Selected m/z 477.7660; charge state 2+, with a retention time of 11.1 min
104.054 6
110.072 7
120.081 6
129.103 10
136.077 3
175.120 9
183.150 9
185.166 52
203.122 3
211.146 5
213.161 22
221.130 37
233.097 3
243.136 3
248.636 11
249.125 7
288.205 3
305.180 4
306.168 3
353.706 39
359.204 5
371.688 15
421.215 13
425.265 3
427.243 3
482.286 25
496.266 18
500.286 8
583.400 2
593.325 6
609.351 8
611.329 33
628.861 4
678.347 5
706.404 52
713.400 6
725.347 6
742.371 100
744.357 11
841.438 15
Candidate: LVMEGHLR
Assignment confidence: very high
Elemental formula: C41H71N13O11S | Bond coverage: 7 of 7 | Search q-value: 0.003 | From protein: Flotillin, C-terminal domain protein (DEACI_0823, A0A8S0WWC2) | Protein positions: 126-133 | Observed mass: 953.517 Da | Stretches of unproven order: none
Peak annotations:
m/z 175.120: y1
m/z 288.205: y2
m/z 425.265: y3
m/z 482.286: y4
m/z 611.329: y5
m/z 306.168: y5^2
m/z 742.371: y6
m/z 371.688: y6^2
m/z 841.438: y7
m/z 213.161: b2
m/z 725.347: y6-17
m/z 185.166: a2
m/z 104.054: immonium M
m/z 110.072: immonium H
Apparently also in the isolation window: TFPLHSPR (2+), giving b2 249.125, y3 359.204, y4 496.266, y5 609.351, y6 706.404

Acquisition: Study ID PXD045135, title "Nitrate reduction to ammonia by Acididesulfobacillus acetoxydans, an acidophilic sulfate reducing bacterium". Organism of origin: Acididesulfobacillus acetoxydans. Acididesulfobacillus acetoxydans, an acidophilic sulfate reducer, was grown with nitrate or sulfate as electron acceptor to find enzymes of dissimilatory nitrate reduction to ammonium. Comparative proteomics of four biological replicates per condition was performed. Sample details: strain: DSM 29876; material: cells; medium: anoxic basal medium with glycerol and yeast extract; time: mid-exponential phase; treatment: nitrate as electron acceptor (20 mM nitrate). Peptides were generated by digestion with trypsin. Measured on Orbitrap Exploris 480 (HCD).